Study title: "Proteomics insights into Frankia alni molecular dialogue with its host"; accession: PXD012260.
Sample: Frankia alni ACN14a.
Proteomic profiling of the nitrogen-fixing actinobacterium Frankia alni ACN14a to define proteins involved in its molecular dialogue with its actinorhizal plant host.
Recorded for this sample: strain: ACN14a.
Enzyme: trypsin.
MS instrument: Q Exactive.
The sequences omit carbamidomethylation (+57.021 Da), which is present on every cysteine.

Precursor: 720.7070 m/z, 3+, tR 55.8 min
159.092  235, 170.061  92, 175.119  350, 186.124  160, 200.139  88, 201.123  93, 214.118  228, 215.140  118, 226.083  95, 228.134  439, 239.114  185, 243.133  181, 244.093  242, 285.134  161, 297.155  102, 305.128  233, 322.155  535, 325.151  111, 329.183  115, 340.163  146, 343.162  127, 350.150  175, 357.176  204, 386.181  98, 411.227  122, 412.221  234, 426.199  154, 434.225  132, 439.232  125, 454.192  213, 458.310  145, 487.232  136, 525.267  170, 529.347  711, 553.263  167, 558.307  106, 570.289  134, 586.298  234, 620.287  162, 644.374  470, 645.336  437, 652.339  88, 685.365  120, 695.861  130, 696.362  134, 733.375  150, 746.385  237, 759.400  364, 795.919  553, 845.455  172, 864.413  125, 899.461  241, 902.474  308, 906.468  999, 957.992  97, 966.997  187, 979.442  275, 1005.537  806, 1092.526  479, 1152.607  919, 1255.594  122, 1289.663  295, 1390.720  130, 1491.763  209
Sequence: GGLENVVTTHFVFDDAGLIR [secure]
Calculated monoisotopic mass: 2159.1011 Da
Error: -0.9 ppm
Protein's organism: Frankia alni
Residues whose order the peaks leave open: G1-L3, G17-I19
Peak annotations:
175.119  y1
186.124  int(NV-CO)
200.139  a3
201.123  int(VT)
214.118  int(NV)
215.140  int(LE-CO)
226.083  int(EN-H2O)
228.134  b3
239.114  int(TH)
243.133  int(LE)
244.093  int(EN)
285.134  int(HF)
325.151  int(ENV-H2O)
329.183  a4
340.163  int(TTH)
343.162  int(ENV)
357.176  b4
386.181  int(THF)
439.232  int(VTTH)
454.192  b5-NH3
458.310  y4
487.232  int(TTHF)
529.347  y5
553.263  b6-NH3
570.289  b6
644.374  y6
645.336  y11 2+
695.861  y12 2+
696.362  y12 2+ M+1
746.385  y13 2+
759.400  y7
795.919  y14 2+
845.455  y15 2+
902.474  y16 2+
906.468  y8
957.992  y17-H2O 2+
966.997  y17 2+
1005.537  y9
1152.607  y10
1289.663  y11
1390.720  y12
1491.763  y13